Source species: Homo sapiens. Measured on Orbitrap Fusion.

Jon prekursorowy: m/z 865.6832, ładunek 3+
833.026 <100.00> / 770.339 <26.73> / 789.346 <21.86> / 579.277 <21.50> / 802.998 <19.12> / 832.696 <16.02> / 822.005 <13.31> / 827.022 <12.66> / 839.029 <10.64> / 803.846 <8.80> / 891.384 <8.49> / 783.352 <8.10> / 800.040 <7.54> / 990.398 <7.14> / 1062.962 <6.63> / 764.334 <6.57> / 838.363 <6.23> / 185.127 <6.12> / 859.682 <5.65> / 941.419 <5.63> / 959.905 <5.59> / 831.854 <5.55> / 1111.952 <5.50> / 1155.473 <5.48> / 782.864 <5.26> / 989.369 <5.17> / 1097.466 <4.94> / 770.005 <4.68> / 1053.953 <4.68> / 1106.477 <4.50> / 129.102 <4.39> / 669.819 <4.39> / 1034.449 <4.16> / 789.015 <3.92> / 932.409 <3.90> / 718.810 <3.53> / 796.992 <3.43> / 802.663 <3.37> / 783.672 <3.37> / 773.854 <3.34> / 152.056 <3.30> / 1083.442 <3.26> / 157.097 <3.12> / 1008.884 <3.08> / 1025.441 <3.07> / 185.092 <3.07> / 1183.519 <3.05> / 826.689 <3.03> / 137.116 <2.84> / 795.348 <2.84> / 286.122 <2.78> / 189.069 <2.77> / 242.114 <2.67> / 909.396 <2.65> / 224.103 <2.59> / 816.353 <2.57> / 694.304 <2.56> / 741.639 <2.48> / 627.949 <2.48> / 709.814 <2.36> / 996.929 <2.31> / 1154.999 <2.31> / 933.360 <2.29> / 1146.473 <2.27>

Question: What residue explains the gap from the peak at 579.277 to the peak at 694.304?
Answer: gap=115.027; residue=aspartate (D); residue mass=115.027

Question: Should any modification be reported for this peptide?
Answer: Yes, specifically a heavy SILAC label on R13, a heavy SILAC label on R14, phosphorylation on S16 and a heavy SILAC label on R23.

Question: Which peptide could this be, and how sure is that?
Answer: MGPSGGEGMEPER[Label:13C(6)15N(4)]R[Label:13C(6)15N(4)]DS[Phospho]QDGSSYR[Label:13C(6)15N(4)]
Certainty: secure, 99%

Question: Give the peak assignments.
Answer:
185.127,y1
579.277,y5
694.304,y6
989.369,y8
718.810,y11^2
831.854,y13^2
990.398,y16^2
1083.442,y18^2
1111.952,y19^2
1155.473,y20^2
802.998,y21^3
822.005,y22^3
189.069,b2
286.122,b3
933.360,b10
803.846,b15^2
1008.884,b18^2
891.384,y8-H3PO4
669.819,y11-H3PO4^2
782.864,y13-H3PO4^2
941.419,y16-H3PO4^2
1034.449,y18-H3PO4^2
1062.962,y19-H3PO4^2
1106.477,y20-H3PO4^2
1146.473,y20-H2O^2
1154.999,y21-H3PO4^2
1183.519,y22-H3PO4^2
838.363,b16-H3PO4^2
959.905,b18-H3PO4^2
833.026,prec-H3PO4^3
859.682,prec-H2O^3
157.097,internal-PS-CO
185.092,internal-PS
224.103,internal-GPS-H2O
242.114,internal-GPS